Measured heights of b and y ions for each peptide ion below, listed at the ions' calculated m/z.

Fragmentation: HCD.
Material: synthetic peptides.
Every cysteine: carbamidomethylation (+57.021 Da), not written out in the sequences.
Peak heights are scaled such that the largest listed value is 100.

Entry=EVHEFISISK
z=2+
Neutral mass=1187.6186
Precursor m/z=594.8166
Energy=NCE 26
1. 147.11|7 y1
2. 229.12|2 b2
3. 234.14|19 y2
4. 347.23|3 y3
5. 366.18|13 b3
6. 434.26|8 y4
7. 480.76|100 y8^2
8. 495.22|6 b4
9. 530.30|13 y9^2
10. 547.34|6 y5
11. 642.29|5 b5
12. 694.41|16 y6
13. 755.37|5 b6
14. 823.46|23 y7
15. 842.40|4 b7
16. 955.49|2 b8
17. 960.51|11 y8
18. 1042.52|2 b9
//

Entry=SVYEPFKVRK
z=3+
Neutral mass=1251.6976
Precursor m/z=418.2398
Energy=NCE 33
1. 147.11|4 y1
2. 187.11|11 b2
3. 303.21|4 y2
4. 339.23|6 y5^2
5. 387.75|94 y6^2
6. 402.28|14 y3
7. 452.27|4 y7^2
8. 530.38|31 y4
9. 533.81|15 y8^2
10. 583.34|1 y9^2
11. 677.45|31 y5
12. 774.50|100 y6
13. 903.54|4 y7
//

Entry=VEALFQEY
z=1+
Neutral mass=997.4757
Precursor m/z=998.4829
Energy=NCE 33
1. 182.08|22 y1
2. 229.12|40 b2
3. 300.16|100 b3
4. 311.12|3 y2
5. 413.24|22 b4
6. 439.18|8 y3
7. 560.31|7 b5
8. 586.25|4 y4
9. 817.41|3 b7
//

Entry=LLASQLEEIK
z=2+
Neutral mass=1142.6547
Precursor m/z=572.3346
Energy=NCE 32
1. 147.11|5 y1
2. 227.18|46 b2
3. 260.20|7 y2
4. 298.21|6 b3
5. 389.24|7 y3
6. 423.73|1 y7^2
7. 513.30|1 b5
8. 518.28|10 y4
9. 631.37|13 y5
10. 759.42|8 y6
11. 846.46|33 y7
12. 917.49|100 y8
13. 1030.58|14 y9
//

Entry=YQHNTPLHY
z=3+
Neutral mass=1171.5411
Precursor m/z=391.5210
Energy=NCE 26
1. 182.08|25 y1
2. 215.10|3 b3^2
3. 265.14|28 y4^2
4. 272.12|11 b4^2
5. 292.13|9 b2
6. 315.67|4 y5^2
7. 319.14|72 y2
8. 322.64|17 b5^2
9. 371.17|11 b6^2
10. 429.19|22 b3
11. 432.22|23 y3
12. 441.22|21 y7^2
13. 496.24|54 b8^2
14. 505.25|16 y8^2
15. 529.28|100 y4
16. 543.23|17 b4
17. 630.32|12 y5
18. 644.28|8 b5
19. 744.37|15 y6
20. 854.42|8 b7
//

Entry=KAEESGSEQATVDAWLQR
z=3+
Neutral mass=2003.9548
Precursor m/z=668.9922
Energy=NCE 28
1. 175.12|12 y1
2. 200.14|2 b2
3. 303.18|14 y2
4. 329.18|5 b3
5. 345.16|2 b7^2
6. 409.68|4 b8^2
7. 416.26|20 y3
8. 444.24|2 y7^2
9. 458.22|6 b4
10. 473.71|10 b9^2
11. 509.23|14 b10^2
12. 545.26|2 b5
13. 559.75|13 b11^2
14. 602.34|31 y4
15. 666.80|4 b13^2
16. 673.38|31 y5
17. 689.31|12 b7
18. 702.32|2 b14^2
19. 774.38|2 y14^2
20. 788.40|100 y6
21. 818.35|19 b8
22. 887.47|37 y7
23. 946.41|17 b9
24. 988.52|32 y8
25. 1017.45|13 b10
26. 1059.56|12 y9
27. 1118.50|8 b11
//

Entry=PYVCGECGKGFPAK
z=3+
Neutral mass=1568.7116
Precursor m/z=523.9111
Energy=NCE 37
1. 147.11|96 y1
2. 218.15|64 y2
3. 261.12|94 b2
4. 315.20|100 y3
5. 324.20|2 y6^2
6. 360.19|17 b3
7. 432.72|8 y8^2
8. 462.27|11 y4
9. 497.24|3 y9^2
10. 519.29|29 y5
11. 520.22|9 b4
12. 525.76|10 y10^2
13. 554.73|5 b10^2
14. 577.24|4 b5
15. 605.77|49 y11^2
16. 655.30|13 y12^2
17. 704.41|26 y7
18. 706.29|6 b6
19. 736.84|4 y13^2
20. 864.44|29 y8
21. 993.48|7 y9
22. 1050.50|32 y10
23. 1108.46|3 b10
24. 1210.53|17 y11
//

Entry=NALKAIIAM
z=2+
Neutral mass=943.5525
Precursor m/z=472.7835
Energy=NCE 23
1. 150.06|100 y1
2. 186.09|25 b2
3. 221.10|90 y2
4. 299.17|14 b3
5. 306.20|2 b6^2
6. 334.18|9 y3
7. 362.74|11 b7^2
8. 398.26|15 b8^2
9. 415.76|2 y8^2
10. 611.39|45 b6
11. 646.40|21 y6
12. 724.47|94 b7
13. 759.48|43 y7
14. 795.51|79 b8
15. 830.52|5 y8
//

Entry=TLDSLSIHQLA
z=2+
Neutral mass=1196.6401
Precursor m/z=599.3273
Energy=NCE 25
1. 203.14|3 y2
2. 215.14|53 b2
3. 330.17|20 b3
4. 331.20|2 y3
5. 417.20|9 b4
6. 468.26|16 y4
7. 492.26|1 y9^2
8. 498.26|15 b9^2
9. 530.28|5 b5
10. 548.80|3 y10^2
11. 554.80|10 b10^2
12. 581.34|8 y5
13. 617.31|2 b6
14. 668.37|35 y6
15. 867.46|3 b8
16. 868.49|22 y8
17. 983.52|100 y9
18. 995.52|9 b9
19. 1096.60|2 y10
//

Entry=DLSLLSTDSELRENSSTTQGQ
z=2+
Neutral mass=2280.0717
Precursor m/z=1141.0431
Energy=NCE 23
1. 147.08|38 y1
2. 204.10|25 y2
3. 229.12|17 b2
4. 316.15|40 b3
5. 332.16|86 y3
6. 429.23|92 b4
7. 433.20|89 y4
8. 534.25|54 y5
9. 542.32|100 b5
10. 621.28|42 y6
11. 629.35|25 b6
12. 708.32|45 y7
13. 822.36|22 y8
14. 845.43|18 b8
15. 870.39|18 y16^2
16. 926.93|34 y17^2
17. 951.40|34 y9
18. 983.47|12 y18^2
19. 1026.99|35 y19^2
20. 1039.50|45 b19^2
21. 1061.50|17 b10
22. 1068.01|80 b20^2
23. 1107.50|66 y10
24. 1174.58|12 b11
25. 1330.68|38 b12
26. 1349.63|11 y12
27. 1436.66|17 y13
28. 1459.73|12 b13
29. 1573.77|11 b14
//

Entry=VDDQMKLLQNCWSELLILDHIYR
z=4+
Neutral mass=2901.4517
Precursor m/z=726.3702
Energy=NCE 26
1. 215.10|52 b2
2. 294.67|13 y4^2
3. 330.13|13 b3
4. 338.18|13 y2
5. 458.19|23 b4
6. 472.25|10 b8^2
7. 578.35|13 y9^2
8. 593.30|10 b10^2
9. 611.31|10 y14^3
10. 642.87|16 y10^2
11. 673.32|19 b11^2
12. 686.39|97 y11^2
13. 703.35|39 y5
14. 779.42|100 y12^2
15. 815.76|35 y19^3
16. 816.44|71 y6
17. 830.41|32 b7
18. 858.45|19 y20^3
19. 859.44|58 y13^2
20. 896.79|84 y21^3
21. 916.46|71 y14^2
22. 935.14|74 y22^3
23. 943.49|26 b8
24. 980.49|19 y15^2
25. 1042.60|26 y8
26. 1071.55|10 b9
27. 1093.57|19 y17^2
28. 1157.62|10 y18^2
//

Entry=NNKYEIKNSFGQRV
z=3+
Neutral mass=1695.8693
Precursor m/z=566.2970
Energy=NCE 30
1. 118.09|7 y1
2. 229.09|25 b2
3. 303.67|4 y5^2
4. 357.19|7 b3
5. 402.25|7 y3
6. 445.74|4 b7^2
7. 459.27|64 y4
8. 468.26|43 y8^2
9. 502.76|14 b8^2
10. 520.25|14 b4
11. 524.80|32 y9^2
12. 589.32|21 y10^2
13. 606.34|57 y5
14. 648.32|11 b11^2
15. 649.29|36 b5
16. 670.85|100 y11^2
17. 693.37|75 y6
18. 734.90|64 y12^2
19. 762.38|32 b6
20. 791.92|14 y13^2
21. 807.41|100 y7
22. 890.47|11 b7
23. 935.51|18 y8
24. 1048.59|7 y9
25. 1177.63|4 y10
//

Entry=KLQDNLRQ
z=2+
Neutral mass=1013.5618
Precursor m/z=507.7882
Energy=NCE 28
1. 147.08|4 y1
2. 242.19|14 b2
3. 303.18|6 y2
4. 370.24|7 b3
5. 387.20|4 y6^2
6. 416.26|4 y3
7. 434.75|16 b7^2
8. 485.27|19 b4
9. 530.30|28 y4
10. 645.33|31 y5
11. 712.40|4 b6
12. 773.39|100 y6
13. 868.50|4 b7
14. 886.47|82 y7
//

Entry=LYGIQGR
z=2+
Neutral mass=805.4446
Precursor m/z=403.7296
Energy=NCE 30
1. 175.12|13 y1
2. 232.14|4 y2
3. 277.15|5 b2
4. 334.18|4 b3
5. 360.20|10 y3
6. 473.28|6 y4
7. 530.30|100 y5
8. 693.37|37 y6
//